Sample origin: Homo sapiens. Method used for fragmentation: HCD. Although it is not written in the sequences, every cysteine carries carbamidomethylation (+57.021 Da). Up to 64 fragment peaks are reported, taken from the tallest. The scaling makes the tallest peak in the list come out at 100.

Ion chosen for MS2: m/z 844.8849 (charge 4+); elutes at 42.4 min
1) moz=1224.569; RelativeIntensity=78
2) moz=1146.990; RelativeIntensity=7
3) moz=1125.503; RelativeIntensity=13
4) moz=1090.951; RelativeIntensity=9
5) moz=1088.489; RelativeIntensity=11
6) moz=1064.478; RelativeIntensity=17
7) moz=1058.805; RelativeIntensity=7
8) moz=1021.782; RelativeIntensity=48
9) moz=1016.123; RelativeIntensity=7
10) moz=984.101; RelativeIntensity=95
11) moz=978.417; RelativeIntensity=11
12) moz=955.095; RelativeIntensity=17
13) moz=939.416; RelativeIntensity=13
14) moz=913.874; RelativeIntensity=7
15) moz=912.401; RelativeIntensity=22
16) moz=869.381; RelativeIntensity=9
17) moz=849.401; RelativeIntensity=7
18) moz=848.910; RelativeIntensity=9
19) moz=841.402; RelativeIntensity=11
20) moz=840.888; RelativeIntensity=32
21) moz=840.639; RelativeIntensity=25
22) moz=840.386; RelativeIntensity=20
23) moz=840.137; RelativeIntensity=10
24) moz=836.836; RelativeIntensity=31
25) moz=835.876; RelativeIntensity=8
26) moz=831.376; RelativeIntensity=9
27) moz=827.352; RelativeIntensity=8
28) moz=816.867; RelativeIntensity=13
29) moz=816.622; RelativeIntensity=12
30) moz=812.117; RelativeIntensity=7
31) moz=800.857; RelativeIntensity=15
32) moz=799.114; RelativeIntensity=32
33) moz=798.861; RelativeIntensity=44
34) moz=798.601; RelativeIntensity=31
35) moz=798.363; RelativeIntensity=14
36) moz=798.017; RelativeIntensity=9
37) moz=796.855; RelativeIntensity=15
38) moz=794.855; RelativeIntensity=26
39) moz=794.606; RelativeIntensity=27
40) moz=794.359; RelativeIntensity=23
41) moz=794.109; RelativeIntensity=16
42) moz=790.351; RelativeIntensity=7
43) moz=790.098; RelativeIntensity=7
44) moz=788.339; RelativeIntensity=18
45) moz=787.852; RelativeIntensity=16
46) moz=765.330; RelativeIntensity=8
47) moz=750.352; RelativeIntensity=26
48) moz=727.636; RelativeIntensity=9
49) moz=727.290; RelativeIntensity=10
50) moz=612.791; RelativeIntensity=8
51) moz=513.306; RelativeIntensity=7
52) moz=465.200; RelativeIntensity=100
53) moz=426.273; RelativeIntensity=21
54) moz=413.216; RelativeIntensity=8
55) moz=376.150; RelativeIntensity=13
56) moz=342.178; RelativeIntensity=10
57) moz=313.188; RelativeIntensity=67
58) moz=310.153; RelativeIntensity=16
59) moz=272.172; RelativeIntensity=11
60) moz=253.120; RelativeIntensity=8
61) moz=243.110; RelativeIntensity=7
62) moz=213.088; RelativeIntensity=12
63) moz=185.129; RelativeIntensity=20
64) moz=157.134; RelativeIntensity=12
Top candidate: LAQLSQ(deam)EDVVLHSESSSLSESGASHDNEEPHG (low, 50%); or LAQLSQEDVVLHSESSSLSESGASHDN(deam)EEPHG (very low, 30%); or LAQLSQEDVVLHSESSSLSESGASHDNEEPHG with an M+1 precursor (very low, 5%)
From protein: Coiled-coil domain-containing protein 120 (CCDC120, Q96HB5) | Neutral mass: 3375.510 Da
Explained peaks for the leading candidate: 157.134 a2, 185.129 b2, 310.153 y3, 313.188 b3, 426.273 b4, 513.306 b5, 727.290 y21 3+, 798.017 y23 3+, 798.861 y30 4+, 799.114 y30 4+ M+1, 840.386 precursor-H2O 4+, 840.639 precursor-NH3 4+, 840.888 precursor-NH3 4+ M+1, 869.381 y25 3+, 912.401 y26 3+, 913.874 y18 2+, 978.417 y19 2+, 1088.489 y31 3+, 1146.990 y22 2+